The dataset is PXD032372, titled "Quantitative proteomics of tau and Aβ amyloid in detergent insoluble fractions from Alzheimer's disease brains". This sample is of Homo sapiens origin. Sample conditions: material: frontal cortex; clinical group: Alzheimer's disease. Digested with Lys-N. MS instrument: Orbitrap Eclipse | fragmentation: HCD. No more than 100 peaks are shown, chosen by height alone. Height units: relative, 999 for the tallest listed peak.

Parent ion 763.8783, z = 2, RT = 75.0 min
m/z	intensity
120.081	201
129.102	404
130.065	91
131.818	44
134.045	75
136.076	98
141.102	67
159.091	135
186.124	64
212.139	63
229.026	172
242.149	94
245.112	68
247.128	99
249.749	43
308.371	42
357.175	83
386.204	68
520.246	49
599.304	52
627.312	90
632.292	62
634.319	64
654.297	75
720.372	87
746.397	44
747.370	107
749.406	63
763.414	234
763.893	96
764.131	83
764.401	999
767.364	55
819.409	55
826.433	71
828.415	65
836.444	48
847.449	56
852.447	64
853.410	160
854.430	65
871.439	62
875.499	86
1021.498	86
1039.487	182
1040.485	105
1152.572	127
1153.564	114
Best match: KEQPGSPEWIQLD, near certain
Mods: none
Explained intensity: 22%
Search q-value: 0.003
Source protein: AH receptor-interacting protein (AIP, O00170)
Protein positions: 215-227
Species: Homo sapiens
Observed mass: 1525.742 Da
Order not shown by the fragments: K1-Q3, P4-S6, P7-E8
Fragment annotation:
134.045	y1
159.091	Imm-W
247.128	y2
357.175	y3-H2O
386.204	b3
520.246	b9 2+
627.312	b6
853.410	b8
1039.487	b9
1040.485	b9 13C
1152.572	b10